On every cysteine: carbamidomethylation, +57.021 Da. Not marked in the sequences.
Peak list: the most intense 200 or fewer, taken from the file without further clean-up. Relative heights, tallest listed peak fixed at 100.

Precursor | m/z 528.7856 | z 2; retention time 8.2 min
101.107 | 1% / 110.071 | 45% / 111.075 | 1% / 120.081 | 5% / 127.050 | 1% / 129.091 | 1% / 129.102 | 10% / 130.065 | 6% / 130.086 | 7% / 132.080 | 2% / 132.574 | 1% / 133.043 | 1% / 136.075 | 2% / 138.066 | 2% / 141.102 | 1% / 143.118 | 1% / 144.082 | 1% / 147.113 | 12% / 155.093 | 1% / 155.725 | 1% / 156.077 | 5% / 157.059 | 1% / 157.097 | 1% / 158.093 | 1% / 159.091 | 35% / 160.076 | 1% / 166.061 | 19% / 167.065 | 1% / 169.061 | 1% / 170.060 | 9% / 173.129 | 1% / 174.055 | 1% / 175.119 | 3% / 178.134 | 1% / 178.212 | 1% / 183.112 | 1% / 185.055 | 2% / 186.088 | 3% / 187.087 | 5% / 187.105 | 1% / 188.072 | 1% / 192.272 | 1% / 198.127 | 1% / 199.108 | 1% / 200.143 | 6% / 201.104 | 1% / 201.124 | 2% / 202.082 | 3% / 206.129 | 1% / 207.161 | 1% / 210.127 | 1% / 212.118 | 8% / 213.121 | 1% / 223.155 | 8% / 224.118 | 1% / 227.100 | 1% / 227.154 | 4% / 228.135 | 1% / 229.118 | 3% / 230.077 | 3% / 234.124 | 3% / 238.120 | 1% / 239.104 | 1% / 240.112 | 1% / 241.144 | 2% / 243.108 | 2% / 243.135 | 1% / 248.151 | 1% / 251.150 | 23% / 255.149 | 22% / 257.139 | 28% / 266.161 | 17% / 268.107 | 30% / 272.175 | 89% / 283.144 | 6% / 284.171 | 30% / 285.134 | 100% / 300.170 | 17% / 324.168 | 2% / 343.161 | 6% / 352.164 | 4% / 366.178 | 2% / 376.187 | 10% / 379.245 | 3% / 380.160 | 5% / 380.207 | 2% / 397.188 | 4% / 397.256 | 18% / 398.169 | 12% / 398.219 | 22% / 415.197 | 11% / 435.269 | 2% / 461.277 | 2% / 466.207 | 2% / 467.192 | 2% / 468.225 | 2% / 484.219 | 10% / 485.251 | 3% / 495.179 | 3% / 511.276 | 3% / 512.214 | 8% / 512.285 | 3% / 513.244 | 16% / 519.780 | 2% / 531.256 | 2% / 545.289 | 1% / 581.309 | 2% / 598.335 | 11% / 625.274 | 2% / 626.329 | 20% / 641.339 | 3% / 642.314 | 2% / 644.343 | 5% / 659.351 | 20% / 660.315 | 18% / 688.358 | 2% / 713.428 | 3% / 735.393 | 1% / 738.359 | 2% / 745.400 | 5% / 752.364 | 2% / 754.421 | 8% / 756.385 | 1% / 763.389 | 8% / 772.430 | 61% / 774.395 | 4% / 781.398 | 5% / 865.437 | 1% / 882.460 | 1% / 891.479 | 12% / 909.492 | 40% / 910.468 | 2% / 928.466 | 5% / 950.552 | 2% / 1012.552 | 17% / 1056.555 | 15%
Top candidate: FHLFDIHK
Certainty: 0.99
Close rivals: nothing close
Matched intensity: 52%
Bonds covered: 7 of 7
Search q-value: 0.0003
Neutral mass: 1055.557 Da
Residues whose order the peaks leave open: none
Identified fragments:
147.113  y1
284.171  y2
397.256  y3
512.285  y4
659.351  y5
772.430  y6
909.492  y7
285.134  b2
398.219  b3
545.289  b4
660.315  b5
129.102  y1-18
130.086  y1-17
266.161  y2-18
379.245  y3-18
641.339  y5-18
754.421  y6-18
891.479  y7-18
380.207  b3-18
257.139  a2
519.780  p-18(2+)
1056.555  p
201.124  int DI-28
223.155  int HL-28
229.118  int DI
251.150  int HL
366.178  int DIH
376.187  int LFD
513.244  int HLFD
101.107  imm. K
110.071  imm. H
120.081  imm. F
111.075  imm. H iso1

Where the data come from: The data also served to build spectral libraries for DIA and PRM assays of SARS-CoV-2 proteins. Proteolysis was carried out with trypsin. The instrument was Orbitrap Fusion Lumos.